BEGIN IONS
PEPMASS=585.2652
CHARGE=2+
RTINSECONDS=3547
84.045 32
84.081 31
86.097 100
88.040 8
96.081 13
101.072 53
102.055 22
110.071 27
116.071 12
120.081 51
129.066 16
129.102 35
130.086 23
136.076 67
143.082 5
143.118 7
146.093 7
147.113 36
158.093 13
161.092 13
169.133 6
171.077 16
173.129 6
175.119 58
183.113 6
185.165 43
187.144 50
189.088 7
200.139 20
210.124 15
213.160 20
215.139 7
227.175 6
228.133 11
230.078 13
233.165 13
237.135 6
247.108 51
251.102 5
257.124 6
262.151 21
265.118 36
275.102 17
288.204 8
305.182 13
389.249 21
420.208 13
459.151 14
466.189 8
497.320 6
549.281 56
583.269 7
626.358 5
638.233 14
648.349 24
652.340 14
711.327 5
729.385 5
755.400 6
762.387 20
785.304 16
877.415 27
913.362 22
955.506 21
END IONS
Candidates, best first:
1. EYDNVC(cam)TLR (99%)
Chemical formula: C48H76N14O18S; Calculated monoisotopic mass: 1168.5183 Da; Precursor error: -2.1 ppm; Explained intensity: 38%; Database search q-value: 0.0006; Order not shown by the fragments: E1-Y2
Interpreted peaks:
84.045: E-H2O immonium
86.097: L/I immonium
88.040: D immonium
102.055: a1
136.076: Y immonium
158.093: y1-NH3
175.119: y1
265.118: a2
275.102: b2-H2O
288.204: y2
389.249: y3
549.281: y4
648.349: y5
762.387: y6
877.415: y7

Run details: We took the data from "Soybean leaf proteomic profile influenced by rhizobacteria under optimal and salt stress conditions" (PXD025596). Origin (species): Glycine max. Sample details: material: leaf; setting: growth chamber, vermiculite; time: 28 days after planting. The protein sample was treated with trypsin for digestion. Note that the instrument was Q Exactive HF.